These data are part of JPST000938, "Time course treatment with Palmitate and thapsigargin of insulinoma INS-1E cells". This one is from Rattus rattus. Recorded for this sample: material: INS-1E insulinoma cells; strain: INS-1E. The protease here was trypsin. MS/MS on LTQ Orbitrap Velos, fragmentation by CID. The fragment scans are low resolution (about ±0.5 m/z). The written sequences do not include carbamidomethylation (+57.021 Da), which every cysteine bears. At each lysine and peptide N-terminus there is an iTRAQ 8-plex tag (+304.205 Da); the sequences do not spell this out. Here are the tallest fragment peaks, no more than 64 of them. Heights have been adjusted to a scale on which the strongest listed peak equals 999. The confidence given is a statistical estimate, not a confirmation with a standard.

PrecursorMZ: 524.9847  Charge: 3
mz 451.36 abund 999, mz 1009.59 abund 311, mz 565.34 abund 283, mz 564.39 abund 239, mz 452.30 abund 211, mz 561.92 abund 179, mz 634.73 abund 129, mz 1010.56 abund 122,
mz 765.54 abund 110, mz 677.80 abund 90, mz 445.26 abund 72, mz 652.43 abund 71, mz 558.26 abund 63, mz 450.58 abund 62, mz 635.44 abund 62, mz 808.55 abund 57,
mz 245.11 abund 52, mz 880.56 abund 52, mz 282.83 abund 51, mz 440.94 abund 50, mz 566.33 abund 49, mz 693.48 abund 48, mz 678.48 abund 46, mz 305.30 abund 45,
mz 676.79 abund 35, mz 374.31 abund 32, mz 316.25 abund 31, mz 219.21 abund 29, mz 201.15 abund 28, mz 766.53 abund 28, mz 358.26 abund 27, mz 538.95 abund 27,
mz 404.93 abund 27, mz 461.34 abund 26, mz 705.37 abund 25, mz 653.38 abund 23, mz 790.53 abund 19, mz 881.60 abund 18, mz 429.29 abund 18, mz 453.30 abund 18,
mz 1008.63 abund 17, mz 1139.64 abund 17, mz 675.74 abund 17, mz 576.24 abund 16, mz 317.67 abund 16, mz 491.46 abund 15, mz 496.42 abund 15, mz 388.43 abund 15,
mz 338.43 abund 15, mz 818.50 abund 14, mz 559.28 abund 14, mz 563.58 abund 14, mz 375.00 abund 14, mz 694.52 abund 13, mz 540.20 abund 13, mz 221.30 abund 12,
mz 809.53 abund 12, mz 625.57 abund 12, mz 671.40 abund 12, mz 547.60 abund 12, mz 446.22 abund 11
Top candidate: FISLDELK
How sure: 0.99
Modifications: only the fixed ones; Formula: C59[13C]14H121N15[15N]2O20; Monoisotopic mass: 1571.9384 Da; Explained intensity: 63%; Bond coverage: 6 of 7; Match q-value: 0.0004; Protein: Thymocyte nuclear protein 1 (Thyn1, Q6P3E0); Protein positions: 173-180; Order not fixed by the main ion series: F1-I2
Explained peaks: 282.83: y2++ | 374.31: b4-H2O++ | 404.93: y4++ | 440.94: b5++ | 451.36: y1 | 461.34: y5++ | 564.39: y2 | 565.34: b2 | 566.33: b2 M+1 | 652.43: b3 | 653.38: b3 M+1 | 693.48: y3 | 694.52: y3 M+1 | 765.54: b4 | 766.53: b4 M+1 | 808.55: y4 | 809.53: y4 M+1 | 880.56: b5 | 881.60: b5 M+1 | 1008.63: y6 | 1009.59: b6 | 1010.56: b6 M+1